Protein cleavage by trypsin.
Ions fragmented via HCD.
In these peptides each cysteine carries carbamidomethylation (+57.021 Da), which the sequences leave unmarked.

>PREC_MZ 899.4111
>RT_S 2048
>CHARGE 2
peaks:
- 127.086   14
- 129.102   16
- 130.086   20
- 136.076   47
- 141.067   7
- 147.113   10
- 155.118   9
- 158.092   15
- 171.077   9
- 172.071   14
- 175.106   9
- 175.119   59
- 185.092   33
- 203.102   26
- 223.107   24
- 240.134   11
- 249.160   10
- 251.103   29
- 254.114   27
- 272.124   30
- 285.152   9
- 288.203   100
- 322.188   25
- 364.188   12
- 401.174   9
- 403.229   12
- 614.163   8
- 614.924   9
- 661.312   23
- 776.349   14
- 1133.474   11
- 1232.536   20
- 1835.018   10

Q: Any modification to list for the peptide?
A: No.

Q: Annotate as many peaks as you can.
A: {"y1 +R": 175.119, "y2 +L": 288.203, "y3 +D": 403.229, "y5 +EE": 661.312, "y6 +D": 776.349, "y9 +NQD": 1133.474, "y10 +V": 1232.536, "b2 +TT": 203.102, "y1-NH3": 158.092, "b2-H2O": 185.092, "b3-H2O": 272.124, "a2": 175.106, "internal SY-CO": 223.107, "internal SY": 251.103, "internal SYL": 364.188, "Y immonium": 136.076}

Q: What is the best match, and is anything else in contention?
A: TTSYLVNQDDEEDLR
Estimated probability: 99%

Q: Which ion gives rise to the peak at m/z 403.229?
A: The ion y3 gives the peak at m/z 403.229; it corresponds to the last 3 residues (DLR), charge 1+.